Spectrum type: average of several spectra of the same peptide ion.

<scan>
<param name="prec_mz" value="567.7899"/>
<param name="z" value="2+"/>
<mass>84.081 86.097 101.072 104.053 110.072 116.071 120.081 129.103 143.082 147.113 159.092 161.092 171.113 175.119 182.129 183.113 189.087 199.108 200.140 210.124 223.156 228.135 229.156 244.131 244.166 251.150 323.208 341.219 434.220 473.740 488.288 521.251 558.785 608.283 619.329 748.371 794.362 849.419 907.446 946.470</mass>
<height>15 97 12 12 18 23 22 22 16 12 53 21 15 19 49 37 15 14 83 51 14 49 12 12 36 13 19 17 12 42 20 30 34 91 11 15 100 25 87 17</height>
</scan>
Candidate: QVIWSSGMAR (0.99)
Formula: C49H79N15O14S; Explained intensity: 61%
Peak annotations:
175.119,y1
434.220,y4
521.251,y5
608.283,y6
794.362,y7
907.446,y8
228.135,b2
341.219,b3
210.124,b2-H2O
323.208,b3-H2O
101.072,a1
200.140,a2
558.785,parent-H2O 2+
86.097,L/I immonium
104.053,M immonium
159.092,W immonium

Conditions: Sample species: Escherichia coli. Which fragmentation method? HCD.